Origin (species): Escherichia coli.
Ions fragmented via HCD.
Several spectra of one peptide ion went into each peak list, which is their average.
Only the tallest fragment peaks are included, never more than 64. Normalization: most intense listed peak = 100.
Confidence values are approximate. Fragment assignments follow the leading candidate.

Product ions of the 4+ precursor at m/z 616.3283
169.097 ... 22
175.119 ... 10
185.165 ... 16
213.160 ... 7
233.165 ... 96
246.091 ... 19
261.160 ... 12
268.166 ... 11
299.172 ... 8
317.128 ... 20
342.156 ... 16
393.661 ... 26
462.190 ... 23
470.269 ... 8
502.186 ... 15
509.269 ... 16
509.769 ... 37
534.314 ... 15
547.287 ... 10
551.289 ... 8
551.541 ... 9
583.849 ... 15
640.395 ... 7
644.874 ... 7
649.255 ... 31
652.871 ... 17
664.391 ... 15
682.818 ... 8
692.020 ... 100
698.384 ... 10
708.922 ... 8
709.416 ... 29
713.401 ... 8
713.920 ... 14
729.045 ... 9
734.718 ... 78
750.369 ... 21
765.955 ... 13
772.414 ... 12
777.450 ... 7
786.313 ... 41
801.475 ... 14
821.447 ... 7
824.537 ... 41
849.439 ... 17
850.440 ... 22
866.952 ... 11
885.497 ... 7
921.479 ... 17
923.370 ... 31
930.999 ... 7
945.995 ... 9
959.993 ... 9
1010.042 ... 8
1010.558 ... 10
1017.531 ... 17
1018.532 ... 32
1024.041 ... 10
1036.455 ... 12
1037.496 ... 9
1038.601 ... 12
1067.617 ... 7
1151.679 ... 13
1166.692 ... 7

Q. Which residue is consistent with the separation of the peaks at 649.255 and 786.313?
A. Gap: 137.058 | Match: histidine (H) | Residue mass: 137.059

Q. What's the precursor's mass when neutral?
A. 2461.284 Da, the result of (m/z minus 1.00728) times 4.

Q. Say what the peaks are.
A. 342.156 (y2 +WH) | 502.186 (y3 +C[Carbamidomethyl]) | 649.255 (y4 +F) | 786.313 (y5 +H) | 393.661 (y5^2) | 923.370 (y6 +H) | 462.190 (y6^2) | 1036.455 (y7 +I) | 682.818 (y10^2 +TQV) | 692.020 (y16^3) | 734.718 (y17^3 +K) | 551.289 (y17^4) | 772.414 (y18^3 +I) | 261.160 (b2 +FI) | 664.391 (b11^2) | 713.920 (b12^2 +V) | 233.165 (a2) | 185.165 (internal VI-CO) | 213.160 (internal VI) | 551.541 (y17^4 M+1)

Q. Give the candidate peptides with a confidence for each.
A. FIKPTRELITQVIHHFC[Carbamidomethyl]WH
Assignment confidence: 0.99